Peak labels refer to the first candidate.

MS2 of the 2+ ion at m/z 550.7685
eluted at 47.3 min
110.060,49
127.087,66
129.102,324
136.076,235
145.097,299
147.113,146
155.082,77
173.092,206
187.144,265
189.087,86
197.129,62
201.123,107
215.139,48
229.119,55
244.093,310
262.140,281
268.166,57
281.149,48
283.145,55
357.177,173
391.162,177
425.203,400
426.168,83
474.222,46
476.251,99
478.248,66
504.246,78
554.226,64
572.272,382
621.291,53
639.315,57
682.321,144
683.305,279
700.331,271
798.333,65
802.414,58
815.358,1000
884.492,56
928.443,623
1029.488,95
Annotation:
* 129.102 = y1-H2O
* 136.076 = Imm-Y
* 145.097 = a2
* 147.113 = y1
* 155.082 = b2-H2O
* 173.092 = b2
* 187.144 = int TL-CO
* 197.129 = int TL-H2O
* 201.123 = int LD-CO
* 215.139 = int TL
* 229.119 = int LD
* 244.093 = int DQ
* 262.140 = y2
* 268.166 = b3-H2O
* 357.177 = int LDQ
* 391.162 = int DQF
* 425.203 = y3
* 426.168 = int FYD
* 504.246 = int LDQF
* 554.226 = int DQFY
* 572.272 = y4
* 682.321 = y5-H2O
* 683.305 = y5-NH3
* 700.331 = y5
* 798.333 = y6-NH3
* 815.358 = y6
* 928.443 = y7
* 1029.488 = y8
Match: ATLDQFYDK (prob. 0.99)
Theoretical neutral mass: 1099.5186 Da
Explained intensity: 90%
Bonds covered: 8 of 8
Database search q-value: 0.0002
Source protein: TELO2-interacting protein 1 homolog (TTI1, O43156)
Species: Homo sapiens
Residues whose order the peaks leave open: none

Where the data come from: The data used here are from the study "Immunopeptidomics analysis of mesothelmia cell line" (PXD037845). Sample species: Homo sapiens. Digestion: none; peptides measured without protease treatment. Instrument of acquisition: Orbitrap Fusion.